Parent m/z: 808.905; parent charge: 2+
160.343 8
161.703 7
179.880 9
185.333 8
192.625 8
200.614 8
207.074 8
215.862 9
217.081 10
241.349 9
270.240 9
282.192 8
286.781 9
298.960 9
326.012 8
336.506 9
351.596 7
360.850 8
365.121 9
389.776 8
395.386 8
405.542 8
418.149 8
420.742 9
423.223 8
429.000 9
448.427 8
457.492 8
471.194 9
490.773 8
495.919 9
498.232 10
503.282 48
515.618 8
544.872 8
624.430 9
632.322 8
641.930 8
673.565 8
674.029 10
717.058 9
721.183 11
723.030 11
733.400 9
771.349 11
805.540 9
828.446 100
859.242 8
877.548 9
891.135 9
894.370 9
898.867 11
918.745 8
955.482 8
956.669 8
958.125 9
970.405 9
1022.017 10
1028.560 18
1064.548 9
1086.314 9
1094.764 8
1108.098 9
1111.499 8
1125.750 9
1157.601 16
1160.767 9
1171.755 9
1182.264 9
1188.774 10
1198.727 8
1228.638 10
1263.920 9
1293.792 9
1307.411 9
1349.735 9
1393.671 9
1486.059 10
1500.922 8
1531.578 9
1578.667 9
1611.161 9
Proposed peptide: ATSEAETVPVEPASTK (confidence 0.90)
PTMs: none
Calculated mass: 1615.7941 Da
Matched intensity: 25%
Bond coverage: 6 of 15
Protein's organism: Chlamydomonas reinhardtii
Measured neutral mass: 1615.795 Da
Stretches of unproven order: A1-E4, T7-V8, P9-V10, P12-K16
Peak assignments:
423.22: internal PVEP
503.28: y5
632.32: y6
771.35: b8-H2O
828.45: y8
1028.56: y10
1157.60: y11
1228.64: y12

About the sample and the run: Taxon: Chlamydomonas reinhardtii. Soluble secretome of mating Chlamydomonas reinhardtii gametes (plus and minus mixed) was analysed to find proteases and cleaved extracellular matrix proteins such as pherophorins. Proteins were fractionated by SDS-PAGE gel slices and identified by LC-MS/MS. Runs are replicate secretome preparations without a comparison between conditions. Recorded for this sample: material: soluble secretome of mating gametes; extract: SDS-PAGE gel slice, tryptic digest. The digestion used trypsin. The mass spectrometer used for acquisition was Orbitrap Fusion.